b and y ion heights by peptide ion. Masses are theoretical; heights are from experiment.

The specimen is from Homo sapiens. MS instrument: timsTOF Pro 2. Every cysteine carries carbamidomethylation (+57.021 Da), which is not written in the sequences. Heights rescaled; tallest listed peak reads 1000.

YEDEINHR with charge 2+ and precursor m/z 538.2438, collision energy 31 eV
293.113 729 "b2"
408.140 667 "b3"
426.221 1000 "y3"
537.183 312 "b4"
539.305 486 "y4"
668.347 549 "y5"
783.374 764 "y6"
912.417 222 "y7"

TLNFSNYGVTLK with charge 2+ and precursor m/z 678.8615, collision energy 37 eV
329.182 581 "b3"
361.245 419 "y3"
460.313 575 "y4"
476.250 365 "b4"
517.334 1000 "y5"
563.282 591 "b5"
680.398 489 "y6"
794.441 393 "y7"
881.473 484 "y8"
1028.541 505 "y9"
1097.526 355 "b10"
1142.584 220 "y10"

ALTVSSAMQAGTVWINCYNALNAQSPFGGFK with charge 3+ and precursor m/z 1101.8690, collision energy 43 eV
286.176 812 "b3"
294.181 761 "y2"
408.224 413 "y4"
618.822 717 "y12^2+"
630.346 312 "b7"
652.345 1000 "y6"
739.377 696 "y7"
757.375 348 "y14^2+"
761.386 841 "b8"
867.436 486 "y8"
889.445 565 "b9"
894.412 543 "y16^2+"
938.473 739 "y9"
960.482 471 "b10"
1017.503 471 "b11"
1043.994 855 "y18^2+"
1052.516 696 "y10"
1093.528 855 "y19^2+"
1118.551 304 "b12"
1165.600 232 "y11"
1172.563 659 "y21^2+"
1208.081 442 "y22^2+"
1217.620 377 "b13"
1236.637 630 "y12"
1272.110 246 "y23^2+"
1337.631 457 "y24^2+"
1350.680 594 "y13"
1403.699 377 "b14"
1460.181 812 "y27^2+"
1516.783 377 "b15"

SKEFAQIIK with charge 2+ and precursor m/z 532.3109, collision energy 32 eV
216.134 197 "b2"
260.197 316 "y2"
345.177 699 "b3"
492.245 139 "b4"
501.340 499 "y4"
563.282 177 "b5"
572.377 223 "y5"
691.341 186 "b6"
719.445 475 "y6"
804.425 388 "b7"
848.488 1000 "y7"
917.509 438 "b8"

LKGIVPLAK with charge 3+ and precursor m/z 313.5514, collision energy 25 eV
218.150 461 "y2"
242.186 1000 "b2"
299.208 825 "b3"
331.234 329 "y3"
412.292 231 "b4"
413.281 623 "y8^2+"
428.287 615 "y4"
511.360 560 "b5"
527.355 482 "y5"
608.413 497 "b6"

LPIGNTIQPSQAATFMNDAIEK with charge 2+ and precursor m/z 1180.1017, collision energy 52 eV
276.155 797 "y2"
324.228 610 "b3"
389.239 846 "y3"
460.277 488 "y4"
495.293 1000 "b5"
575.304 342 "y5"
596.340 521 "b6"
709.424 569 "b7"
820.387 553 "y7"
837.483 902 "b8"
934.536 455 "b9"
967.455 447 "y8"
1021.568 203 "b10"
1210.577 358 "y11"
1522.721 406 "y14"

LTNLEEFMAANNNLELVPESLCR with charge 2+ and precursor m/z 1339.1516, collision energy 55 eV
442.266 199 "b4"
535.266 203 "y4"
664.308 316 "y5"
700.351 459 "b6"
761.361 1000 "y6"
847.420 208 "b7"
860.429 506 "y7"
973.514 100 "y8"
978.460 333 "b8"
1049.497 277 "b9"
1234.577 355 "b11"
1329.683 342 "y11"
1699.843 165 "y15"

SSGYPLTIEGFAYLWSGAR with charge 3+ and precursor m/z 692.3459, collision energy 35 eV
390.210 529 "y4"
395.156 510 "b4"
576.289 1000 "y5"
605.293 406 "b6"
689.373 536 "y6"
706.341 400 "b7"
819.425 129 "b8"
852.436 374 "y7"
923.473 394 "y8"
1005.489 458 "b10"
1070.542 374 "y9"
1127.563 355 "y10"
1223.594 413 "b12"
1386.658 187 "b13"
1499.742 58 "b14"